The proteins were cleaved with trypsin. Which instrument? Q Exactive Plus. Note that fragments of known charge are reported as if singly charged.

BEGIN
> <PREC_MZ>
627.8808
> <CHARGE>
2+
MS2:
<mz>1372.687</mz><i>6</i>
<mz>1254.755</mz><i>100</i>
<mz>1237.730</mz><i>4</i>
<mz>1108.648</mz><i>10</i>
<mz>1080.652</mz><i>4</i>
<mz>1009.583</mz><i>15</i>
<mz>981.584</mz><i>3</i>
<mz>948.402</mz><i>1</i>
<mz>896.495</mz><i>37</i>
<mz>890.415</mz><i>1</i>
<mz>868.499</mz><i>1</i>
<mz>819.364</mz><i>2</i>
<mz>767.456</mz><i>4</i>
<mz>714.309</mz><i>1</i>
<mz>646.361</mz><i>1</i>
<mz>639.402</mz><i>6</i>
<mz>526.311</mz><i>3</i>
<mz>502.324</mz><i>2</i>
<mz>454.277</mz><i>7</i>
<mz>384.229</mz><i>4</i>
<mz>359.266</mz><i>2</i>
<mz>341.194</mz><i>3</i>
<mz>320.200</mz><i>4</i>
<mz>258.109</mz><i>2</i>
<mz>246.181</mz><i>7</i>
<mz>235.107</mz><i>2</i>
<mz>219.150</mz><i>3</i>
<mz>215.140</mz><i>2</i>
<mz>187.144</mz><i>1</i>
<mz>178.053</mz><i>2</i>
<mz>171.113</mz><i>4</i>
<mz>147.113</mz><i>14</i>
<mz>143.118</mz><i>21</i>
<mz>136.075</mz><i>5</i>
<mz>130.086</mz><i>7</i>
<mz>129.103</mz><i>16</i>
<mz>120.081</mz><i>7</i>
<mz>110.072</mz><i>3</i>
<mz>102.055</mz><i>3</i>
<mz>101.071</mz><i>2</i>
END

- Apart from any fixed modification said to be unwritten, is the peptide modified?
  No reportable modification.

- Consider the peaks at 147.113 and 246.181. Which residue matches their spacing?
  Observed 99.068, residue mass 99.068, matched to valine (V).

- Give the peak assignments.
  {"imm Q": 101.07, "imm E": 102.06, "y1-18": 129.10, "y1-17": 130.09, "y1": 147.11, "y2": 246.18, "b6^2+": 320.20, "y3": 359.27, "b5": 526.31, "b7": 767.46, "a8": 868.50, "b8": 896.50, "a9": 981.58, "b9": 1009.58, "y10-18": 1080.65, "b10": 1108.65, "prec": 1254.76}

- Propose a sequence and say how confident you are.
  RINAALQELVK - 0.99